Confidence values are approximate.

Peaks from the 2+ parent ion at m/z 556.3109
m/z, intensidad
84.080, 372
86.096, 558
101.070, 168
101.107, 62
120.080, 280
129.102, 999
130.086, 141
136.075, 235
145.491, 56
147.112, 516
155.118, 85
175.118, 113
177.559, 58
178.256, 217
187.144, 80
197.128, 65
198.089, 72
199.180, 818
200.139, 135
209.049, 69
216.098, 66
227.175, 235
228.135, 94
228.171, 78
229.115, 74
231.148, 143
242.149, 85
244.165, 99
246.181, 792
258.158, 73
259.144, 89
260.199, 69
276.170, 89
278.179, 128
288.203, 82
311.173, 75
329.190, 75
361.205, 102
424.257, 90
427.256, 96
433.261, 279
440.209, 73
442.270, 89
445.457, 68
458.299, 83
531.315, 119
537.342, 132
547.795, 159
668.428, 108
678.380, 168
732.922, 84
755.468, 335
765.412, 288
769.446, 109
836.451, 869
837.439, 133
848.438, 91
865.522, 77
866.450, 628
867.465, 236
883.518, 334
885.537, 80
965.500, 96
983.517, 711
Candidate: KFASFGIDVK [confident]
Mods: none
Molecular formula: C53H82N12O14
Theoretical neutral mass: 1110.6073 Da
Explained intensity: 50%
Bond coverage: 8 of 9
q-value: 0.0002
Order taken from the database: G6-I7
Matched peaks: 84.080 is Imm-K-17, 86.096 is Imm-L/I, 101.107 is a1, 120.080 is Imm-F, 129.102 is y1-18, 130.086 is y1-17, 147.112 is y1, 228.171 is y2-18, 246.181 is y2, 258.158 is b2-18, 259.144 is b2-17, 276.170 is b2, 361.205 is y3, 531.315 is y5, 547.795 is prec-17(2+), 678.380 is y6, 765.412 is y7, 836.451 is y8, 965.500 is b9, 983.517 is y9

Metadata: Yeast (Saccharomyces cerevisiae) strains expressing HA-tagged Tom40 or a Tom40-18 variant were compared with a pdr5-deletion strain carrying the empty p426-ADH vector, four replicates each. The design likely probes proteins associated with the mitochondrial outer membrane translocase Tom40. Sample conditions: organism: Saccharomyces cerevisiae. Protein cleavage by trypsin. Fragmentation technique: HCD.